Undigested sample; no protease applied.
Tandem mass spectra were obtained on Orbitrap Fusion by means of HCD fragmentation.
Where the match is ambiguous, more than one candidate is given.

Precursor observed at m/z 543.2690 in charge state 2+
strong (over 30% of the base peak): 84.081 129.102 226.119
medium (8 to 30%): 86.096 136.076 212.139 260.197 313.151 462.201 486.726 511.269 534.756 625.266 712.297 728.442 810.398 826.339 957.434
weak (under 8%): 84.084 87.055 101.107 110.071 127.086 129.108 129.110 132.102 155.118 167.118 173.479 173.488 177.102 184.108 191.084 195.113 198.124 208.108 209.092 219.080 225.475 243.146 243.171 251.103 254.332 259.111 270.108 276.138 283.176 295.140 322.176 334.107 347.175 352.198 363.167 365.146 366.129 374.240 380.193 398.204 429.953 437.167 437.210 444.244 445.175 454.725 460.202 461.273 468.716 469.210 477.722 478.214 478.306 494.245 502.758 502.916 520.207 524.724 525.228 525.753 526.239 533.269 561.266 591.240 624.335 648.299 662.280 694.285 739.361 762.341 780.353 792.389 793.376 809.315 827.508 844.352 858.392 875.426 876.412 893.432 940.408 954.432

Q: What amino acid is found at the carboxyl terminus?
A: L/I = leucine or isoleucine.

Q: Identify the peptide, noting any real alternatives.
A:
- KM[Oxidation]ADYSNKL 99%

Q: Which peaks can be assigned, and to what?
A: imm. K-17 84.081; parent-17^2 534.756; parent-64^2 511.269; imm. Y 136.076; b7 826.339; y2 260.197; y8 957.434; b4 462.201; b2-64 212.139; imm. L/I 86.096; b5 625.266; y7 810.398; b6 712.297; y5 624.335; b7-64 762.341; a1 101.107; b7-17 809.315; b2 276.138; b4-64 398.204; b5-64 561.266; y8-64 893.432; y7-17 793.376; b8^2 477.722; internal M[Oxidation]AD 334.107; b6-64 648.299; b6-18 694.285; y1 132.102; y3 374.240; b8-17^2 469.210; y4 461.273; b8-18^2 468.716; y8-17 940.408; y4-17 444.244; b3-64 283.176; b3 347.175; y7-18 792.389; y6 739.361; b8 954.432; b2-17 259.111; internal DYS 366.129; b4-17 445.175; internal YSN 365.146; y2-17 243.171; imm. N 87.055; internal ADYS 437.167